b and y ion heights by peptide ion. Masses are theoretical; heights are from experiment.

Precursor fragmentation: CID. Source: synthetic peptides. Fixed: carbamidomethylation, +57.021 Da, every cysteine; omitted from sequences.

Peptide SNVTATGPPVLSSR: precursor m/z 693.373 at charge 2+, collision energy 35
202.082: I = 3 [b2]
262.151: I = 3 [y2]
301.151: I = 8 [b3]
349.183: I = 9 [y3]
378.224: I = 1 [y7++]
402.198: I = 8 [b4]
457.259: I = 2 [y9++]
462.267: I = 11 [y4]
473.235: I = 14 [b5]
492.777: I = 2 [y10++]
543.301: I = 4 [y11++]
561.336: I = 1 [y5]
574.283: I = 26 [b6]
592.835: I = 12 [y12++]
631.305: I = 31 [b7]
649.857: I = 1 [y13++]
658.388: I = 2 [y6]
728.357: I = 1 [b8]
755.441: I = 100 [y7]
812.462: I = 89 [y8]
825.410: I = 1 [b9]
913.510: I = 77 [y9]
924.479: I = 7 [b10]
984.547: I = 25 [y10]
1037.563: I = 8 [b11]
1085.595: I = 30 [y11]
1124.595: I = 3 [b12]
1184.663: I = 1 [y12]
1211.627: I = 1 [b13]

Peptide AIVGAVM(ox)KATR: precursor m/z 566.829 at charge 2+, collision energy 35
175.119: I = 2 [y1]
185.128: I = 6 [b2]
276.167: I = 4 [y2]
284.197: I = 2 [b3]
311.671: I = 1 [y5++]
341.218: I = 2 [b4]
347.204: I = 8 [y3]
361.205: I = 2 [y6++]
393.731: I = 2 [b8++]
396.723: I = 3 [y7++]
412.255: I = 6 [b5]
425.234: I = 23 [y8++]
429.249: I = 1 [b9++]
474.768: I = 100 [y9++]
475.299: I = 100 [y4]
479.773: I = 1 [b10++]
511.324: I = 3 [b6]
531.310: I = 7 [y10++]
622.334: I = 14 [y5]
658.359: I = 3 [b7]
721.403: I = 15 [y6]
786.454: I = 5 [b8]
792.440: I = 8 [y7]
849.461: I = 33 [y8]
857.491: I = 3 [b9]
948.530: I = 17 [y9]
958.539: I = 3 [b10]
1061.614: I = 1 [y10]

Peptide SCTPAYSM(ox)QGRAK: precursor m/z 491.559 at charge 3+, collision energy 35
147.113: I = 1 [y1]
187.629: I = 1 [y3++]
216.140: I = 1 [y4++]
218.150: I = 1 [y2]
248.070: I = 12 [b2]
280.169: I = 1 [y5++]
349.118: I = 5 [b3]
353.687: I = 1 [y6++]
397.203: I = 1 [y7++]
431.272: I = 1 [y4]
446.170: I = 1 [b4]
478.735: I = 2 [y8++]
514.253: I = 2 [y9++]
517.208: I = 1 [b5]
559.331: I = 1 [y5]
562.779: I = 60 [y10++]
613.303: I = 100 [y11++]
628.263: I = 1 [b11++]
663.782: I = 1 [b12++]
680.271: I = 1 [b6]
693.319: I = 2 [y12++]
706.366: I = 1 [y6]
767.303: I = 1 [b7]
793.398: I = 1 [y7]
914.338: I = 1 [b8]
956.462: I = 1 [y8]
1027.499: I = 1 [y9]
1042.397: I = 1 [b9]

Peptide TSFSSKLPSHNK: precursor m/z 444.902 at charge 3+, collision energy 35
131.081: I = 1 [y2++]
147.113: I = 1 [y1]
189.087: I = 8 [b2]
199.611: I = 1 [y3++]
243.127: I = 1 [y4++]
261.156: I = 1 [y2]
291.653: I = 6 [y5++]
319.661: I = 1 [b6++]
336.155: I = 1 [b3]
348.195: I = 2 [y6++]
376.203: I = 2 [b7++]
398.215: I = 1 [y3]
412.243: I = 1 [y7++]
423.187: I = 1 [b4]
424.729: I = 31 [b8++]
455.759: I = 2 [y8++]
468.245: I = 1 [b9++]
485.247: I = 1 [y4]
499.275: I = 18 [y9++]
510.219: I = 1 [b5]
536.775: I = 1 [b10++]
572.809: I = 100 [y10++]
582.299: I = 8 [y5]
593.796: I = 1 [b11++]
616.325: I = 12 [y11++]
638.314: I = 2 [b6]
695.383: I = 1 [y6]
751.398: I = 2 [b7]
848.451: I = 1 [b8]
910.510: I = 1 [y8]